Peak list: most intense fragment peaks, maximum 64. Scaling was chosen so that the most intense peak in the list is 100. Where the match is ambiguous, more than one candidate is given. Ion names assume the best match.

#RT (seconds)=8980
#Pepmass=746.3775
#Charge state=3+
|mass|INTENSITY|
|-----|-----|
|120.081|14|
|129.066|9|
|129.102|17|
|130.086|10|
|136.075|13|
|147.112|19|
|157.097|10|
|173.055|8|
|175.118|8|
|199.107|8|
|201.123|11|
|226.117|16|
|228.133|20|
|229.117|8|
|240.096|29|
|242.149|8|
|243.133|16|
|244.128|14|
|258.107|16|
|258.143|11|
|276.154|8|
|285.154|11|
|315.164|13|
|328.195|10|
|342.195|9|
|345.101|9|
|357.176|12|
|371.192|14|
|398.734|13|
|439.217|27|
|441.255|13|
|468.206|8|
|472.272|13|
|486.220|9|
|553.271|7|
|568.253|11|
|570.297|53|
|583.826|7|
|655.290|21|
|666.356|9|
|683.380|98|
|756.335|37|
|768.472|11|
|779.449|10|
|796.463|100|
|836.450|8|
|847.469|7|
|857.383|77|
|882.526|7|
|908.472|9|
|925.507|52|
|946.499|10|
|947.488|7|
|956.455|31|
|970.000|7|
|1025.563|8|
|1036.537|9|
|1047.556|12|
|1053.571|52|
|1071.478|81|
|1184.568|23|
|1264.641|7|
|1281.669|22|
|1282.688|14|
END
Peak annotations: y1-H2O at 129.102, y1-NH3 at 130.086, imm. Y at 136.075, y1 at 147.112, internal-VT at 201.123, internal-LD at 229.117, internal-QE-H2O at 240.096, internal-IQ at 242.149, internal-EI at 243.133, internal-QE at 258.107, y2-H2O at 258.143, y2 at 276.154, b5++ at 342.195, internal-QLD at 357.176, internal-IQE at 371.192, b6++ at 398.734, y3 at 439.217, b3 at 441.255, internal-EQLD at 486.220, b4-NH3 at 553.271, y4 at 568.253, b4 at 570.297, b9++ at 583.826, y5 at 655.290, b5-NH3 at 666.356, b5 at 683.380, y6 at 756.335, a6 at 768.472, b6 at 796.463, y7 at 857.383, b7-NH3 at 908.472, b7 at 925.507, y8 at 956.455, a8 at 1025.563, b8-NH3 at 1036.537, b8 at 1053.571, y9 at 1071.478, y10 at 1184.568, b10-NH3 at 1264.641, b10 at 1281.669
Interpretation: [Carbamyl]-RIQEIIEQLDVTTSEYEK
Conf.: firm, 99%
Mods: carbamylation on the N-terminus; Calculated monoisotopic mass: 2236.1223 Da; Precursor error: -5.2 ppm; Cleavages seen: 15 of 17; Source protein: 60 kDa heat shock protein, mitochondrial (HSPD1, P10809); Position in protein: 370-387; Protein's organism: Homo sapiens; Measured neutral mass: 2236.111 Da; Order not shown by the fragments: R1-Q3

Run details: Organism of origin: Homo sapiens. Experimental condition: run type: fraction series; strain: HEK293; material: cells; dose: 1 mg peptide; fraction: 01. Digestion protease: trypsin. Fragmentation used: HCD.